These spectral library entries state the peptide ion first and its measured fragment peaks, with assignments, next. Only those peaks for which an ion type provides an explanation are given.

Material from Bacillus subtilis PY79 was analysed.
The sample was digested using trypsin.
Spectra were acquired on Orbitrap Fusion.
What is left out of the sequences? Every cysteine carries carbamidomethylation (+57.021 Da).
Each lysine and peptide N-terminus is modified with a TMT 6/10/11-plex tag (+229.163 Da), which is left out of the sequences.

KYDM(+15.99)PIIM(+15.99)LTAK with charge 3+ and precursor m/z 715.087
- 136.076 (4) = imm. Y
- 230.171 (31) = cleaved tag
- 376.277 (32) = y1
- 447.314 (34) = y2
- 548.363 (31) = y3
- 559.435 (4) = a1
- 587.430 (5) = b1
- 661.447 (15) = y4
- 722.500 (11) = a2
- 744.485 (25) = y5-64
- 808.482 (4) = y5
- 837.526 (9) = a3
- 857.568 (17) = y6-64
- 865.521 (100) = b3
- 948.558 (23) = b4-64
- 1012.556 (20) = b4
- 1067.704 (4) = y8-64
- 1109.610 (6) = b5
- 1158.695 (38) = b6-64
- 1194.702 (24) = a6
- 1222.703 (15) = b6
- 1271.782 (13) = b7-64
- 1307.784 (4) = a7
- 1335.779 (6) = b7
- 1418.817 (6) = b8-64
Reliability: 0.99

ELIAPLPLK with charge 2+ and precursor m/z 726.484
- 183.150 (6) = int(PL-28)
- 211.145 (5) = int(PL)
- 230.171 (83) = cleaved tag
- 331.219 (14) = a1
- 359.214 (51) = b1
- 376.277 (50) = y1
- 444.303 (17) = a2
- 472.298 (69) = b2
- 489.361 (6) = y2
- 557.388 (14) = a3
- 585.383 (50) = b3
- 586.414 (100) = y3
- 628.424 (5) = a4
- 656.420 (51) = b4
- 699.498 (10) = y4
- 753.472 (8) = b5
- 796.552 (44) = y5
- 838.562 (7) = a6
- 866.557 (13) = b6
- 867.587 (23) = y6
- 980.673 (6) = y7
- 1093.756 (3) = y8
Reliability: 0.99

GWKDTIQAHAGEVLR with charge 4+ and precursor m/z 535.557
- 101.071 (2) = imm. Q
- 110.071 (23) = imm. H
- 158.092 (1) = y1-17
- 175.119 (7) = y1
- 181.108 (2) = int(AH-28)
- 209.103 (3) = int(AH)
- 230.170 (3) = cleaved tag
- 258.109 (2) = int(AGE)
- 271.177 (3) = y2-17
- 286.140 (2) = int(GEV)
- 357.178 (2) = int(AGEV)
- 387.272 (4) = y3
- 573.337 (20) = y5
- 781.434 (17) = y7
- 830.530 (4) = b3
- 852.471 (7) = y8
- 945.559 (32) = b4
- 963.505 (1) = y9-17
- 980.529 (4) = y9
- 1018.610 (3) = a5
- 1028.595 (5) = b5-18
- 1046.609 (42) = b5
- 1131.695 (17) = a6
- 1141.680 (2) = b6-18
- 1159.692 (32) = b6
- 1259.754 (13) = a7
- 1287.745 (100) = b7
- 1330.791 (7) = a8
- 1341.765 (3) = b8-17
- 1358.786 (27) = b8
- 1467.850 (5) = a9
- 1495.836 (4) = b9
- 1623.904 (4) = b11
- 1724.953 (2) = a12
- 1752.945 (4) = b12
Reliability: 0.99

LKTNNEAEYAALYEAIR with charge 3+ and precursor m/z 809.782
- 136.076 (29) = imm. Y
- 175.119 (29) = y1
- 230.171 (100) = cleaved tag
- 235.109 (5) = int(YA)
- 265.119 (6) = int(EY-28)
- 271.177 (6) = y2-17
- 293.114 (9) = int(EY)
- 315.260 (17) = a1
- 343.255 (16) = b1
- 359.242 (19) = y3
- 364.152 (13) = int(AEY)
- 477.235 (5) = int(ALYE)
- 488.284 (5) = y4
- 651.348 (13) = y5
- 700.513 (9) = b2
- 764.432 (14) = y6
- 835.469 (20) = y7
- 887.609 (6) = a4
- 906.507 (24) = y8
- 915.612 (17) = b4
- 1001.654 (20) = a5
- 1029.654 (31) = b5
- 1069.569 (24) = y9
- 1130.697 (57) = a6
- 1141.669 (5) = b6-17
- 1158.684 (61) = b6
- 1198.612 (14) = y10
- 1201.732 (7) = a7
- 1229.729 (36) = b7
- 1269.652 (18) = y11
- 1330.779 (16) = a8
- 1341.746 (12) = b8-17
- 1358.765 (87) = b8
- 1493.840 (11) = a9
- 1521.834 (45) = b9
- 1592.873 (41) = b10
- 1663.909 (26) = b11
Reliability: 0.99

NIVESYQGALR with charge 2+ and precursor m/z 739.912
- 101.071 (2) = imm. Q
- 136.076 (11) = imm. Y
- 158.093 (4) = y1-17
- 175.119 (21) = y1
- 230.171 (39) = cleaved tag
- 257.125 (3) = int(QGA)
- 271.177 (5) = y2-17
- 288.205 (3) = y2
- 316.151 (2) = int(VES)
- 316.219 (7) = a1
- 344.214 (32) = b1
- 399.236 (3) = y4-17
- 416.263 (5) = y4
- 429.303 (13) = a2
- 457.298 (21) = b2
- 556.367 (12) = b3
- 657.415 (3) = a4
- 685.410 (20) = b4
- 707.388 (3) = y6
- 731.402 (5) = precursor-17^2
- 754.435 (5) = b5-18
- 772.442 (20) = b5
- 794.418 (18) = y7
- 907.513 (4) = a6
- 917.491 (7) = b6-18
- 923.460 (13) = y8
- 935.506 (8) = b6
- 1022.528 (27) = y9
- 1063.561 (4) = b7
- 1120.583 (6) = b8
- 1135.611 (16) = y10
- 1191.622 (6) = b9
- 1478.820 (100) = precursor
Reliability: 0.99

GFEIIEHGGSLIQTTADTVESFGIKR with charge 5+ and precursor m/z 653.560
- 101.071 (8) = imm. Q
- 110.071 (26) = imm. H
- 120.081 (14) = imm. F
- 175.119 (9) = y1
- 230.171 (30) = cleaved tag
- 563.305 (22) = b3
- 685.457 (6) = y4-17
- 789.473 (25) = b5
- 918.516 (59) = b6
- 936.586 (32) = y6
- 991.515 (14) = b17-17^2
- 1048.604 (8) = y7-17
- 1055.572 (34) = b7
- 1065.629 (35) = y7
- 1112.596 (23) = b8
- 1164.698 (21) = y8
- 1169.618 (40) = b9
- 1228.655 (28) = a10
- 1238.640 (100) = b10-18
- 1256.651 (95) = b10
- 1265.752 (56) = y9
- 1341.740 (32) = a11
- 1362.758 (7) = y10-18
- 1369.735 (33) = b11
- 1380.773 (50) = y10
- 1433.799 (6) = y11-18
- 1451.810 (57) = y11
- 1482.820 (17) = b12
- 1534.857 (7) = y12-18
- 1552.857 (30) = y12
- 1610.880 (12) = b13
- 1635.894 (8) = y13-18
- 1653.905 (31) = y13
- 1764.944 (8) = y14-17
Reliability: 0.99